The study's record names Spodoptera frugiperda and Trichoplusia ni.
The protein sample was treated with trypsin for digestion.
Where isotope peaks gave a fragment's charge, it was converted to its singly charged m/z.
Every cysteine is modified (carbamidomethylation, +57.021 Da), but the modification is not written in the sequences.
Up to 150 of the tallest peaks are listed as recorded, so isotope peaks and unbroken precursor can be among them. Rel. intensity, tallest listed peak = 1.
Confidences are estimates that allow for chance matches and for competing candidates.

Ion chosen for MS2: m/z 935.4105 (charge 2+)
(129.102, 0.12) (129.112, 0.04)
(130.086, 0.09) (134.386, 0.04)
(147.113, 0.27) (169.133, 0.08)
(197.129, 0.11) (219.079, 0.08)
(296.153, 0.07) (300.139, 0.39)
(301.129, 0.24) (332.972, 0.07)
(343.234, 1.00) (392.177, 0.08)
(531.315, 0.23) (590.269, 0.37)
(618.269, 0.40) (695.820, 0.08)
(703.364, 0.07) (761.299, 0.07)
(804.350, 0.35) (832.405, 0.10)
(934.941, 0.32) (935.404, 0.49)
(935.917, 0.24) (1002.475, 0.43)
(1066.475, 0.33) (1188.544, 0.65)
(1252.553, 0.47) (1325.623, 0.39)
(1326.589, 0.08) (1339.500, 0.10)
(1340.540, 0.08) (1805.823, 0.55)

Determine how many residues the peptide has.
16 amino acid residues.

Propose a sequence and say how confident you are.
1) MSVYHWSM[+15.9949]EGDSTPVK: very strong

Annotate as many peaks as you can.
y1 at 147.11; y3 at 343.23; y5 at 531.32; y7 at 703.36; y8 at 832.41; y10 at 1066.48; y11 at 1252.55; b2 at 219.08; b5 at 618.27; b6 at 804.35; b11 at 1339.50; y1-H2O at 129.10; y1-NH3 at 130.09; y10-CH4SO at 1002.48; b3-H2O at 300.14; int(PV-CO) at 169.13; int(PV) at 197.13; int(YH) at 301.13

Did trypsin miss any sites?
Zero.

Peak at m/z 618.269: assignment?
m/z 618.269 is identified as b5, representing the first 5 residues (MSVYH), charge 1+.

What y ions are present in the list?
y1, y3, y5, y7, y8, y10 and y11.